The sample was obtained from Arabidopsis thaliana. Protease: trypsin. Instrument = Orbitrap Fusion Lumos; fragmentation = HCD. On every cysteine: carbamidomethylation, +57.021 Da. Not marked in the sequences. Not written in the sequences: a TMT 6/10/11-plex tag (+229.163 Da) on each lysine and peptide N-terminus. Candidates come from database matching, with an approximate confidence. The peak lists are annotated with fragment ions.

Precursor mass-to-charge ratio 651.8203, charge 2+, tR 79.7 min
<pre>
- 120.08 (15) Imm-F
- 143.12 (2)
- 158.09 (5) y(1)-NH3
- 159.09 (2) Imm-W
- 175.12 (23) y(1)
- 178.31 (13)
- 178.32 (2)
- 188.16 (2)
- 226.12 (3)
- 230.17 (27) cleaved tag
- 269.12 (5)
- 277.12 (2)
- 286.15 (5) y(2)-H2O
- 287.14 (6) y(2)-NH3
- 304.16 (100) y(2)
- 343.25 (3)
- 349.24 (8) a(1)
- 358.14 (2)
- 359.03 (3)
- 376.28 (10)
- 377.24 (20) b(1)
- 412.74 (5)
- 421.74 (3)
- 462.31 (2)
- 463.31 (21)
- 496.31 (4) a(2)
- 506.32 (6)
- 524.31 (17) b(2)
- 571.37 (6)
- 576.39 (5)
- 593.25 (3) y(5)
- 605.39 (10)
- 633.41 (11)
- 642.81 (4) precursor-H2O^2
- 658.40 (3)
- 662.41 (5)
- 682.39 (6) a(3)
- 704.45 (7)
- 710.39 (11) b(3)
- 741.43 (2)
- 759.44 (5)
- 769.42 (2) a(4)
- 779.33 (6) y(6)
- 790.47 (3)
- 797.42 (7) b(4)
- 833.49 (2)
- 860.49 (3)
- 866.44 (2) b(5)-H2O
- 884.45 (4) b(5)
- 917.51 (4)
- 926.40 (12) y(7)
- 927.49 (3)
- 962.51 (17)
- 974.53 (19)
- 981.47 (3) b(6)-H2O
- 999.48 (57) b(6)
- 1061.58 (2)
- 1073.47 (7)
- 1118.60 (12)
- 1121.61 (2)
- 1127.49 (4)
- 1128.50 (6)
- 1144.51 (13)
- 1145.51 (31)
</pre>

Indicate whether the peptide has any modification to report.
No, none.

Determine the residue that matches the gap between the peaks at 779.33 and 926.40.
The spacing comes out at 147.07. That corresponds to phenylalanine (F), residue mass 147.07.

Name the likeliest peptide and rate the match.
* FFWSSDER | very high